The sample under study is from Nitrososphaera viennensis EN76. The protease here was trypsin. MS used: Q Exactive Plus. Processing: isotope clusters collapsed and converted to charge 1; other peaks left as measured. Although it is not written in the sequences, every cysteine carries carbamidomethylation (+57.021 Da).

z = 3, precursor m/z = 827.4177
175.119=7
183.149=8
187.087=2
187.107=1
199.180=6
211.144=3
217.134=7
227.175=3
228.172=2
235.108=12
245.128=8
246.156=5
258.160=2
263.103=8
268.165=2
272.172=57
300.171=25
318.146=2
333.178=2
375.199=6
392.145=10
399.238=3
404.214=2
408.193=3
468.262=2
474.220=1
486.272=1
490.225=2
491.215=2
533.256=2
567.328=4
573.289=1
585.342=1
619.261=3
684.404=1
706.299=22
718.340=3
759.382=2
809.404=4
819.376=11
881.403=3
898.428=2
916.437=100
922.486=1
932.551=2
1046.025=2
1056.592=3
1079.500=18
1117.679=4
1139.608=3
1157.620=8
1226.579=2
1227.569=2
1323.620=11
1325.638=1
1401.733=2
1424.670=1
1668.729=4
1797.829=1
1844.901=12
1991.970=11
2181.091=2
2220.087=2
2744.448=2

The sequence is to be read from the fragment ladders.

Taking the precursor at m/z 827.4177 with its charge of 3+, we get a neutral mass of 2479.231 Da.

y ladder, read from the C-terminal end, beginning with water plus a proton (19.018):
y1 175.119: +156.101 = R
y2 246.156: +71.037 = A
y3 375.199: +129.043 = E
y4 490.225: +115.026 = D
y5 619.261: +129.036 = E
y6 706.299: +87.038 = S
y7 819.376: +113.077 = L/I
y8 916.437: +97.061 = P
y9 1079.500: +163.063 = Y
y10 1226.579: +147.079 = F
y11 1323.620: +97.041 = P
y12 1424.670: +101.050 = T
y14 1668.729: +244.059 = possibly D + E
Going from the last y ion to the whole peptide (MH+): 811.51 = a gap (residues unknown)

We read the b series from the N-terminus, starting from a proton (1.007):
b2 300.171: +299.164 = possibly L/I + W
b3 399.238: +99.067 = V
b4 486.272: +87.034 = S
b5 585.342: +99.070 = V
b6 684.404: +99.062 = V
b(n) 1157.620: +473.216 = a gap (residues unknown)
b(n) 1401.733: +244.113 = possibly F + P, or L/I + M

From b 684.404, y 1668.729 and the neutral mass: 128.11 = K

So far the sequence reads <299.164>VSVVK<244.059>TPFYPLSEDEAR, with masses in place of the unread parts. Leu and Ile weigh the same, so both are written L.

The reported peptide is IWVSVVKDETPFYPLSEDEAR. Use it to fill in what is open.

299.164: IW, 299.163 by calculation
244.059: DE, 244.070 by calculation
Its calculated mass is 2479.227 Da, and the precursor gives 2479.231.

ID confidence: 99%
Marked peaks: 175.119 = y1+, 183.149 = internal PL-CO, 187.107 = internal VS, 211.144 = internal PL, 217.134 = internal PF-CO, 228.172 = internal VK, 245.128 = internal PF, 246.156 = y2+, 272.172 = a2+, 300.171 = b2+, 375.199 = y3+, 399.238 = b3+, 408.193 = internal PFY, 468.262 = b4-H2O+, 474.220 = internal KDET, 486.272 = b4+, 490.225 = y4+, 567.328 = b5-H2O+, 585.342 = b5+, 619.261 = y5+, 684.404 = b6+, 706.299 = y6+, 819.376 = y7+, 898.428 = y8-H2O+, 916.437 = y8+, 922.486 = b16-H2O++, 1079.500 = y9+, 1139.608 = b10-H2O+, 1157.620 = b10+, 1226.579 = y10+, 1323.620 = y11+, 1401.733 = b12+, 1424.670 = y12+, 1668.729 = y14+, 2181.091 = y19+